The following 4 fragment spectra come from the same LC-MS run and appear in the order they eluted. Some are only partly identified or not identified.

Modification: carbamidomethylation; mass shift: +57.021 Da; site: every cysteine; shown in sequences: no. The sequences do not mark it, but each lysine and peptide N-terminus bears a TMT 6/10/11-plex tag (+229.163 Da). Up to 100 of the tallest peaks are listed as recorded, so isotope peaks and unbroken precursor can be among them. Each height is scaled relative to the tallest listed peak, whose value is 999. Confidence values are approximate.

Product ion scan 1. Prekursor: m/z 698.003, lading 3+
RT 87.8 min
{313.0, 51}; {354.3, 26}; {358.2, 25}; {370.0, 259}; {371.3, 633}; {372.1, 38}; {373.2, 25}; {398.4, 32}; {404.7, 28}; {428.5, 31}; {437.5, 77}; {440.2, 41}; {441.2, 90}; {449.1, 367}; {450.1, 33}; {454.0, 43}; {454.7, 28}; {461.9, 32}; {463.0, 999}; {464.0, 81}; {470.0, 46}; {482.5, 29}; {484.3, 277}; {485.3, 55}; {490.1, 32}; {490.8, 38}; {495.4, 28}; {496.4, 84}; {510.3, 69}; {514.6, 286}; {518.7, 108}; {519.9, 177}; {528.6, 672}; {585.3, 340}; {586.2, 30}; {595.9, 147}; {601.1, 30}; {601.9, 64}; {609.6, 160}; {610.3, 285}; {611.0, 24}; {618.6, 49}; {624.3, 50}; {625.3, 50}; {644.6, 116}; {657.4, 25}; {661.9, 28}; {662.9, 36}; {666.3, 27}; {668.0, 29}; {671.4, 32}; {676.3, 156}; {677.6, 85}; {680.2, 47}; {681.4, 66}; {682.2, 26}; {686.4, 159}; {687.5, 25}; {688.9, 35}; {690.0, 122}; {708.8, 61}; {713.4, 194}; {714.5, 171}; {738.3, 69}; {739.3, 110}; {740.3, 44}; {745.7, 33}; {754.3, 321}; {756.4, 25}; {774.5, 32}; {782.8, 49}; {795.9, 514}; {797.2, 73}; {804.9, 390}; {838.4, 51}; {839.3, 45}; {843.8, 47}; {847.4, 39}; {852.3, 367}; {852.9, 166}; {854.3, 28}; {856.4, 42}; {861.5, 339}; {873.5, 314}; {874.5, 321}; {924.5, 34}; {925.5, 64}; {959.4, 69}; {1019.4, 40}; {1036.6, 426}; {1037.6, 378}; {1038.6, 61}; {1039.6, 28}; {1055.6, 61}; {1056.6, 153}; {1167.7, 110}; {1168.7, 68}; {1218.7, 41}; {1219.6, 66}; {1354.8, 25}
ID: QHEN(+0.98)WMYCQTLPVR
Estimated confidence: moderate
Alternatives: Q(+0.98)HENWMYCQTLPVR (very low)
The doubt is over which residue is modified.
Fragment ions (first sequence): 371.3 = y3+, 484.3 = y4+, 585.3 = y5+, 713.4 = y6+, 873.5 = y7+, 1036.6 = y8+, 518.7 = y8++, 1167.7 = y9+, 677.6 = y10++, 358.2 = b1+, 495.4 = b2+, 624.3 = b3+, 739.3 = b4+, 370.0 = b4++, 925.5 = b5+, 463.0 = b5++, 528.6 = b6++, 1219.6 = b7+, 610.3 = b7++, 754.3 = b9++, 804.9 = b10++, 861.5 = b11++, 959.4 = b13++, 519.9 = b6-H2O++, 795.9 = b10-H2O++, 485.3 = y4+ isotope, 586.2 = y5+ isotope, 740.3 = b4+ isotope, 1168.7 = y9+ isotope

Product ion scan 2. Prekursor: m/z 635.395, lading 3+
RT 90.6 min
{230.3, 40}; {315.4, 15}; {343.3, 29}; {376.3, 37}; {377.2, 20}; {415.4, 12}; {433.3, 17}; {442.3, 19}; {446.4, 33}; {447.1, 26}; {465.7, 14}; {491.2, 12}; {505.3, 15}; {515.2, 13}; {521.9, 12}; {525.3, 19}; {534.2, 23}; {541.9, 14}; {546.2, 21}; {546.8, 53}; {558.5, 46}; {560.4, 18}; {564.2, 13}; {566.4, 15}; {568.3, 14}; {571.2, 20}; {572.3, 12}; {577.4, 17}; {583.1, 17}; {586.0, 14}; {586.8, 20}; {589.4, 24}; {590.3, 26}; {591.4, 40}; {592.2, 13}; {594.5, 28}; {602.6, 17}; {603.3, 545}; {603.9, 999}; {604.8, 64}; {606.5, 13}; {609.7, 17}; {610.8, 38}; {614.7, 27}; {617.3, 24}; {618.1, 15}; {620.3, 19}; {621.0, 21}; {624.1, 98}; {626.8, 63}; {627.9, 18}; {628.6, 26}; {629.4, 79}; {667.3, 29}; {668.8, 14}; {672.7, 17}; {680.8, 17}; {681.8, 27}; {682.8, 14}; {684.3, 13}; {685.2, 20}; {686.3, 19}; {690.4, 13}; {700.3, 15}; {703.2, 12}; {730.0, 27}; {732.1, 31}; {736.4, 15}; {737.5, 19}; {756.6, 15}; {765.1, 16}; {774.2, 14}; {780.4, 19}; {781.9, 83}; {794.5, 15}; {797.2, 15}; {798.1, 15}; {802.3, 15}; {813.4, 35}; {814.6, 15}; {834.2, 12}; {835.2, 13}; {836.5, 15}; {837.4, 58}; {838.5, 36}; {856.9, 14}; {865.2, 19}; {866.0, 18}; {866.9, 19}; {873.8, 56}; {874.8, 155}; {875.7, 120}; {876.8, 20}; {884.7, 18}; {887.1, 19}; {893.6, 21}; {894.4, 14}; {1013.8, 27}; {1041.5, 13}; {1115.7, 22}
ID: LVELEAQ(+0.98)TGKK
Estimated confidence: low
Fragment ions: 376.3 = y1+, 446.4 = y4++, 732.1 = y9++, 781.9 = y10++, 343.3 = b1+, 813.4 = b5+, 1013.8 = b7+, 874.8 = y4-NH3+

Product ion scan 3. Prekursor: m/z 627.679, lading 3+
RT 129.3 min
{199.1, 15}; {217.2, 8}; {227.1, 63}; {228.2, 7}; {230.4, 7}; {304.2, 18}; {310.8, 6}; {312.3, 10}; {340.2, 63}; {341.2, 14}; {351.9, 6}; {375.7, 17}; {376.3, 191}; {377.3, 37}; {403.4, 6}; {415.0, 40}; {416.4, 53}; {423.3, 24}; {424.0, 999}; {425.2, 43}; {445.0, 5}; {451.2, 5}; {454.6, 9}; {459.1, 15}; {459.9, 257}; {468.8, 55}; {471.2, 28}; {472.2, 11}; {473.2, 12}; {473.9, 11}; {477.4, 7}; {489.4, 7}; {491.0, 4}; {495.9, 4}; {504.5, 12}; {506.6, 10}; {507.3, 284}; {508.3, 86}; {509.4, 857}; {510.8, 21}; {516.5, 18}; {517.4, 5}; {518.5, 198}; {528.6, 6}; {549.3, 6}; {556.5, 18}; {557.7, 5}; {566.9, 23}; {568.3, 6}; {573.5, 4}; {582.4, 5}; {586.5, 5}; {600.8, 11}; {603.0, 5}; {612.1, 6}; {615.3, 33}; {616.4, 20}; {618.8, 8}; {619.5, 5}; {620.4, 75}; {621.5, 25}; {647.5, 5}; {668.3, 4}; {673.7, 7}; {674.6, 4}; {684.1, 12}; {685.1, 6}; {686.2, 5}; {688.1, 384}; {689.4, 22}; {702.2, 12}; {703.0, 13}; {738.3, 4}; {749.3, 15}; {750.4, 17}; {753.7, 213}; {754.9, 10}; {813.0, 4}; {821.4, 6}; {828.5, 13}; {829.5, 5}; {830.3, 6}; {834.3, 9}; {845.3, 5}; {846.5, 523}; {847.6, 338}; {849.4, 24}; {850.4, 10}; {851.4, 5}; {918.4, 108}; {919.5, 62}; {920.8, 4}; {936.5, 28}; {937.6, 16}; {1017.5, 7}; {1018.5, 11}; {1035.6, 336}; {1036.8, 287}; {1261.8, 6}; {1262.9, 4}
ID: GGN(+0.98)GVSFSVPEIMK
Estimated confidence: high
Molecular formula: C78[13C]8H139N17[15N]2O25S
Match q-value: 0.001
Residues the ladder does not order: G1-V5, S6-F7
Fragment ions: 376.3 = y1+, 507.3 = y2+, 620.4 = y3+, 846.5 = y5+, 424.0 = y5++, 615.3 = b5+, 849.4 = b7+, 936.5 = b8+, 468.8 = b8++, 1035.6 = b9+, 518.5 = b9++, 566.9 = b10++, 688.1 = b12++, 753.7 = b13++, 416.4 = b7-H2O++, 918.4 = b8-H2O+, 459.9 = b8-H2O++, 509.4 = b9-H2O++, 377.3 = y1+ isotope, 508.3 = y2+ isotope, 621.5 = y3+ isotope, 847.6 = y5+ isotope, 850.4 = b7+ isotope, 919.5 = b8-H2O+ isotope, 937.6 = b8+ isotope

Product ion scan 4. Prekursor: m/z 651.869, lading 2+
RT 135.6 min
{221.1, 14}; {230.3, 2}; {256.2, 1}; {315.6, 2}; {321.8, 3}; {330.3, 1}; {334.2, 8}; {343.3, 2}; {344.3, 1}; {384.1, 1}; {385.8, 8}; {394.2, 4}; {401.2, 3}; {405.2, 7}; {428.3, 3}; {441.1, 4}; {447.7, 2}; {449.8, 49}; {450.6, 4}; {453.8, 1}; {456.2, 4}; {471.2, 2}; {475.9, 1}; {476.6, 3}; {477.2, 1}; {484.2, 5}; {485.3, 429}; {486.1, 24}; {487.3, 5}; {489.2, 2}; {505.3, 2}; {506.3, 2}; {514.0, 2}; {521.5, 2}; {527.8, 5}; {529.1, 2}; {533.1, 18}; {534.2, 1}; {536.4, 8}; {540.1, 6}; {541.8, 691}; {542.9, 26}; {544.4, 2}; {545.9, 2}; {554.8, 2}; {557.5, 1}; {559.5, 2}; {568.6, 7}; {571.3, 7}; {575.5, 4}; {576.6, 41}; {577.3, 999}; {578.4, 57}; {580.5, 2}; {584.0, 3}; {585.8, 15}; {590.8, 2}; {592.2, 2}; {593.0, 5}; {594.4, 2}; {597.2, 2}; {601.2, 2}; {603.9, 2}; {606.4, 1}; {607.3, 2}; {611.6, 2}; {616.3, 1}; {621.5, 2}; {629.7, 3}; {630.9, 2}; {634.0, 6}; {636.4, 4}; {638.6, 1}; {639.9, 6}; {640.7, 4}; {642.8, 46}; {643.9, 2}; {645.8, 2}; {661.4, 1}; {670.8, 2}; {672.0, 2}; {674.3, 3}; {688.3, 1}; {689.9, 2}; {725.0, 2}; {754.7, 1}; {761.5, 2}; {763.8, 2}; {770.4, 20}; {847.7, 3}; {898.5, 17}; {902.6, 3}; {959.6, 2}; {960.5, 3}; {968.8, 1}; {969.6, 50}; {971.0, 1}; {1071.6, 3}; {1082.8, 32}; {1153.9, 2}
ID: IIDAQQALAM
Estimated confidence: high
Molecular formula: C54[13C]4H100N13[15N]O17S
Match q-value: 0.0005
Residues the ladder does not order: I1-Q5, Q6-A7, A9-M10
Fragment ions: 770.4 = b5+, 969.6 = b7+, 1082.8 = b8+, 642.8 = precursor-H2O++

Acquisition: Organism: Paratrimastix pyriformis. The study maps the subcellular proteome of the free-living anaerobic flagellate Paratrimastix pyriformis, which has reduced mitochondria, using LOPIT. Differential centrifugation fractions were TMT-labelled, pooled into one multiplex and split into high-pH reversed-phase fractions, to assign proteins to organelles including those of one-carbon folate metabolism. Sample conditions: material: cells; tmt channels: differential centrifugation subcellular fractions (LOPIT). Proteins were subjected to digestion with trypsin. The instrument was Orbitrap Fusion, and the fragmentation method was CID. Fragment m/z values are accurate only to about 0.5.